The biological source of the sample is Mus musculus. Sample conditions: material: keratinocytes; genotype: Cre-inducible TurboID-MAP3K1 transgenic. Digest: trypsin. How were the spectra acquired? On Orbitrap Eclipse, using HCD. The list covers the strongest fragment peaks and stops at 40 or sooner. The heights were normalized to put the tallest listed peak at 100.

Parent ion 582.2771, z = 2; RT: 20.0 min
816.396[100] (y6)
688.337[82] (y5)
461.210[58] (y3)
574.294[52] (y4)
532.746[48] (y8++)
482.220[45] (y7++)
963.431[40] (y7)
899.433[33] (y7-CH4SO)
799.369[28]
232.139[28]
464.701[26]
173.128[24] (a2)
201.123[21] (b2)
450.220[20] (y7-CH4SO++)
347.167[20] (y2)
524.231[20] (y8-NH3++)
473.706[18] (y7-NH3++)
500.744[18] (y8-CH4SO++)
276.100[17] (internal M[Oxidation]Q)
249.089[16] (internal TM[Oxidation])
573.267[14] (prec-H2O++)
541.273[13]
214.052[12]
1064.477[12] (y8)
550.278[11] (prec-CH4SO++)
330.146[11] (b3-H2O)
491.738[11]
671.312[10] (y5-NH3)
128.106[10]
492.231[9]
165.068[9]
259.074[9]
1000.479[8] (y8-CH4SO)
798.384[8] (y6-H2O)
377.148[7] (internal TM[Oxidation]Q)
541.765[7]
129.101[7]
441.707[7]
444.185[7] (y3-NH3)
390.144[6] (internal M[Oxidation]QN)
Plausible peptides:
  VTM[Oxidation]QNLND[Carbamidomethyl]R, unlikely
Measured neutral mass: 1162.540 Da